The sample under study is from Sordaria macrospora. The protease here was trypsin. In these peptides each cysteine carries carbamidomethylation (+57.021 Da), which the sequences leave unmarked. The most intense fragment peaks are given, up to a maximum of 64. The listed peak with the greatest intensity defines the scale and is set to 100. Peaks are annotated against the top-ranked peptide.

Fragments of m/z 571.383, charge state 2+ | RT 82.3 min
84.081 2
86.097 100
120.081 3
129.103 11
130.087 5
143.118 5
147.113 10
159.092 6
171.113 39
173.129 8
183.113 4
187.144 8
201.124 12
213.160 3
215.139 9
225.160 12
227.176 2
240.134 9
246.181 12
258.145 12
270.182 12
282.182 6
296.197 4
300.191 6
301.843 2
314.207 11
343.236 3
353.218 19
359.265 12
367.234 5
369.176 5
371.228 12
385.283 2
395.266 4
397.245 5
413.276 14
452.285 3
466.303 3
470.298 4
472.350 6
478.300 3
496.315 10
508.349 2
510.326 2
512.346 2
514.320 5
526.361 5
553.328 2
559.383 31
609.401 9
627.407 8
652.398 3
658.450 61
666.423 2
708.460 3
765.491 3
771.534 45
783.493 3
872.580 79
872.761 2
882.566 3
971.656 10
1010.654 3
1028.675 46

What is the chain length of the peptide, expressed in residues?
The peptide has 11 residues.

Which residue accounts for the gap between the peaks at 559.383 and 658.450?
The difference is 99.067, which corresponds to valine (V), residue mass 99.068.

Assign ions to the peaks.
Imm-L/I 86.097 | y8 872.580 | y6 658.450 | y10 1028.675 | y7 771.534 | b2 171.113 | y5 559.383 | b4-H2O 353.218 | internal-VTLV 413.276 | y2 246.181 | internal-GVT 258.145 | b3 270.182 | y3 359.265 | internal-VT 201.124 | b4 371.228 | internal-VTL 314.207 | y1-H2O 129.103 | y1 147.113 | y9 971.656 | internal-TL 215.139 | internal-GVT-H2O 240.134 | internal-TL-CO 187.144 | internal-VT-CO 173.129 | y4 472.350 | internal-LVS 300.191 | internal-LVS-H2O 282.182 | y1-NH3 130.087 | a2 143.118 | internal-VT-H2O 183.113 | internal-VTL-H2O 296.197 | y10-H2O 1010.654 | a4 343.236 | b8 783.493 | b5-H2O 466.303 | internal-LV 213.160 | b8-H2O 765.491 | b7-H2O 652.398 | internal-LL 227.176 | Imm-K-NH3 84.081

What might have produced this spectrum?
IGVTLVSLLVK [99%]

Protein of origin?
Uncharacterized protein (SMACR_00308, A0A8S9A6X7), residues 28 to 38.

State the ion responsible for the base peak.
The peak at m/z 86.097 is the ion Imm-L/I, which here means the immonium ion of leucine or isoleucine.